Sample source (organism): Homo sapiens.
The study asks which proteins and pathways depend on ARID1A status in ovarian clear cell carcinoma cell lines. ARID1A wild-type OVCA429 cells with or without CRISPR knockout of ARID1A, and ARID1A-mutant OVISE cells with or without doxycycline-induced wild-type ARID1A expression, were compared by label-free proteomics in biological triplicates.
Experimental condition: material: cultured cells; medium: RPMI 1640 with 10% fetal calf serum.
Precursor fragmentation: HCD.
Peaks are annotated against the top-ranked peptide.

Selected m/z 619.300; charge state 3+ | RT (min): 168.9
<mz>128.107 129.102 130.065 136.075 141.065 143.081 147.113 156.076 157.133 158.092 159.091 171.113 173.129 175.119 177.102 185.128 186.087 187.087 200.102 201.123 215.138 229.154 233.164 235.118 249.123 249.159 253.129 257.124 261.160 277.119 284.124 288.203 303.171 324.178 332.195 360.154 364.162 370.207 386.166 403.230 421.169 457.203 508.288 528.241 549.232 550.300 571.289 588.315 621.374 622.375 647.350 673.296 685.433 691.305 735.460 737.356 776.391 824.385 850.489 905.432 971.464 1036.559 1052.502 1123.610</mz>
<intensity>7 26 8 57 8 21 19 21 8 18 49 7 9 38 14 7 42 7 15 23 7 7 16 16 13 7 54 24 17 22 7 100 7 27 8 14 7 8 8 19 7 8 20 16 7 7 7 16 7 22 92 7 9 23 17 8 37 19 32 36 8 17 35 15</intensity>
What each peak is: 136.075 [imm Y], 143.081 [b2], 158.092 [y1-NH3], 175.119 [y1], 200.102 [b3], 233.164 [IF-CO internal], 249.123 [FE-CO internal], 253.129 [b4-H2O], 261.160 [IF internal], 277.119 [FE internal], 288.203 [y2], 324.178 [y5^2+], 360.154 [PFD internal], 386.166 [b5], 403.230 [y3], 421.169 [DAAY internal], 457.203 [b6], 528.241 [b7], 550.300 [y4], 647.350 [y5], 673.296 [b8-H2O], 691.305 [b8], 776.391 [y6], 905.432 [y7], 1052.502 [y8]
Proposed sequence: AAGADAAYIFEEPFDIR
Confidence in the match: 0.99
Formula: C85H122N20O27
Matched intensity: 56%
Cleavages seen: 14 of 16
Protein's organism: Homo sapiens
Residues whose order the peaks leave open: A4-D5
Probable second peptide in the scan: NAALFALGQFSENLQPH (3+), giving 156.076 [y1], 186.087 [b2], 257.124 [b3], 370.207 [b4], 588.315 [b6], 737.356 [y6], 824.385 [y7]